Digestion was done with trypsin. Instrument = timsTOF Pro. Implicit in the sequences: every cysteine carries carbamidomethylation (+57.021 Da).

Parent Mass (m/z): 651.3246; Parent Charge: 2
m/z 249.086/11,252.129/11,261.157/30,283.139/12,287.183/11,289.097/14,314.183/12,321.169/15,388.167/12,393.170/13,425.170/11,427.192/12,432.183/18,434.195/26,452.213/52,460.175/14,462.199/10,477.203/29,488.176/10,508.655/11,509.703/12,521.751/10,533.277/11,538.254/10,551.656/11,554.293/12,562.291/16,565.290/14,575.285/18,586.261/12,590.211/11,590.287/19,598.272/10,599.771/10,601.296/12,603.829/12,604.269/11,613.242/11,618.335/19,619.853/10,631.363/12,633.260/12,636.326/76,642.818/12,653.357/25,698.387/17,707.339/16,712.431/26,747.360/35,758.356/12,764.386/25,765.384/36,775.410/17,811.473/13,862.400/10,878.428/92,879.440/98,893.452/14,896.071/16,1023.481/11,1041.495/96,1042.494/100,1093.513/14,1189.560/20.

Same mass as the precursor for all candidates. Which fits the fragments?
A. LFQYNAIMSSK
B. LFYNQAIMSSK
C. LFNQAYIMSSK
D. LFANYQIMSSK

B, peptide LFYNQAIMSSK.

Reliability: 99%
Fragment ions: 321.169 y3 | 452.213 y4 | 565.290 y5 | 636.326 y6 | 764.386 y7 | 878.428 y8 | 1041.495 y9 | 261.157 b2 | 538.254 b4 | 434.195 y4-H2O | 618.335 y6-H2O | 747.360 y7-NH3 | 1023.481 y9-H2O | 586.261 y10-NH3^2 | 642.818 p-NH3^2 | 477.203 int(YNQA) | 1042.494 y9 iso1